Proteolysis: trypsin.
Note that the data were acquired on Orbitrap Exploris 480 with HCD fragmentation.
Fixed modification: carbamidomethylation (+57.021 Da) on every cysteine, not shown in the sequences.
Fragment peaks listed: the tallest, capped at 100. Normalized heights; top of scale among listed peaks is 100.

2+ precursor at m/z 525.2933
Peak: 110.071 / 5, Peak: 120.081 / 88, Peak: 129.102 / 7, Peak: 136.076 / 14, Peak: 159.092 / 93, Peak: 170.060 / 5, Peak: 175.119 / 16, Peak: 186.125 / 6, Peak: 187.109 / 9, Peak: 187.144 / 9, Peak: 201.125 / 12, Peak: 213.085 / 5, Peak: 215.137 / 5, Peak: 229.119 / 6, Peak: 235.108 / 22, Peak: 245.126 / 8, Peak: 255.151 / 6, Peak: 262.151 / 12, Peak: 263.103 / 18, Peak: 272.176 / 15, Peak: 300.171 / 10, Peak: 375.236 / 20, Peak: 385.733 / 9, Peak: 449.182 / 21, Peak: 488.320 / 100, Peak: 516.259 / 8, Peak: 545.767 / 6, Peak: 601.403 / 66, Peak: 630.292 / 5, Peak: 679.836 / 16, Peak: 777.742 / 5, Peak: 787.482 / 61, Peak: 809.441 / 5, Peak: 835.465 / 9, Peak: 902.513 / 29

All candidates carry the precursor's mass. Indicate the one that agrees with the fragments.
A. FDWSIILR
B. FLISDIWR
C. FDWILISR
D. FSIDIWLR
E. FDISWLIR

FDWILISR, candidate C. Matches (b and y ions) = 6 for A, 2 for B, 9 for C, 3 for D and 4 for E.

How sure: 99%
Peak identities:
  120.081 immonium F
  159.092 immonium W
  175.119 y1+
  201.125 internal IS
  235.108 a2+
  245.126 y2-NH3+
  262.151 y2+
  263.103 b2+
  272.176 internal WI-CO
  300.171 internal WI
  375.236 y3+
  385.733 y6-NH3++
  449.182 b3+
  488.320 y4+
  601.403 y5+
  787.482 y6+
  902.513 y7+